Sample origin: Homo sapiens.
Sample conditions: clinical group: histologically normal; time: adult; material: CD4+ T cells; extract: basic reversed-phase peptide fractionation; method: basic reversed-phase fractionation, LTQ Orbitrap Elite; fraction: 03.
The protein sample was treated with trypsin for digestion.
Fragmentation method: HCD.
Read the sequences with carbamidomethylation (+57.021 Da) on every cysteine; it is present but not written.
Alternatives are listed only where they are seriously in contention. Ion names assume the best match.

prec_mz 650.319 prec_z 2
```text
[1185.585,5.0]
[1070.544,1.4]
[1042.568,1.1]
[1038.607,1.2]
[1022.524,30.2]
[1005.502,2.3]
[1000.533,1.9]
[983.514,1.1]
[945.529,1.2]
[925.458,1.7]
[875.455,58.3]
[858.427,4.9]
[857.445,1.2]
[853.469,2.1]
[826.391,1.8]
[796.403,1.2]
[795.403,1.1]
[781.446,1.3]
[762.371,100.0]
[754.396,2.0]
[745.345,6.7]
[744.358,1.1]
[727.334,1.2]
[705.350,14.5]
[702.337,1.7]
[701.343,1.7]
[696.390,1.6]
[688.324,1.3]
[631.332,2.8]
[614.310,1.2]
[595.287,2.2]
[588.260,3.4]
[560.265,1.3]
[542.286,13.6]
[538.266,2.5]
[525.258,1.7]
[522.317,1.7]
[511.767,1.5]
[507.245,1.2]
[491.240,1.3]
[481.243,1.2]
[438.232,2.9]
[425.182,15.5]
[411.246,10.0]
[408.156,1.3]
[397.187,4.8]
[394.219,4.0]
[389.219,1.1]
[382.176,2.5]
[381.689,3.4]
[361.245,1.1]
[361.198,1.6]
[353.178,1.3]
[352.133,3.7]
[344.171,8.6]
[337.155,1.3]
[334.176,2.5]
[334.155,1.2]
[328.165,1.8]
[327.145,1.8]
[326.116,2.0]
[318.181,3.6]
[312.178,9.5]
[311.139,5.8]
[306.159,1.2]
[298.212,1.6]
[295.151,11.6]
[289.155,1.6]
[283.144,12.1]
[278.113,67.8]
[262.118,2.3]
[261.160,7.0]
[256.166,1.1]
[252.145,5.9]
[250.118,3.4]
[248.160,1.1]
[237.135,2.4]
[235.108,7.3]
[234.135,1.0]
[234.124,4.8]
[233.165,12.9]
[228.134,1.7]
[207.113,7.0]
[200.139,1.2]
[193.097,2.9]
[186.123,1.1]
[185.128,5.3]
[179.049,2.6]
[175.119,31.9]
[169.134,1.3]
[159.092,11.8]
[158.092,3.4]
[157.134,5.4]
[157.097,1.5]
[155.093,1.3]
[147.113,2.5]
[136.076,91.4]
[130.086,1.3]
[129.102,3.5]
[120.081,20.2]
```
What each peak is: 120.08 is immonium F, 136.08 is immonium Y, 158.09 is y1-NH3, 175.12 is y1, 233.17 is internal FL-CO, 237.14 is internal VH, 250.12 is a2, 261.16 is internal FL, 278.11 is b2, 283.14 is internal YF-CO, 295.15 is y2-NH3, 311.14 is internal YF, 312.18 is y2, 318.18 is internal FLG, 334.18 is internal LGY, 352.13 is internal GYM, 353.18 is y5++, 381.69 is y6++, 394.22 is y3-NH3, 397.19 is a3, 411.25 is y3, 425.18 is b3, 438.23 is y7++, 481.24 is internal YFLG, 511.77 is y8++, 525.26 is y4-NH3, 538.27 is b4, 542.29 is y4, 595.29 is b5, 688.32 is y5-NH3, 705.35 is y5, 745.35 is y6-NH3, 762.37 is y6, 858.43 is y7-NH3, 875.46 is y7, 1005.50 is y8-NH3, 1022.52 is y8, 1185.59 is y9
Peptide call: [Carbamyl]-AYFLGYMVHR
Assignment confidence: 0.99
Next best: none close
Modified residues: carbamylation on the N-terminus; Elemental formula: C61H86N16O14S; Calculated monoisotopic mass: 1298.6230 Da; Backbone bonds with an ion: 9 of 9; Protein match: DNA-directed RNA polymerase II subunit RPB2 (POLR2B, P30876); Taxon: Homo sapiens; Measured neutral mass: 1298.623 Da; Order not fixed by the main ion series: none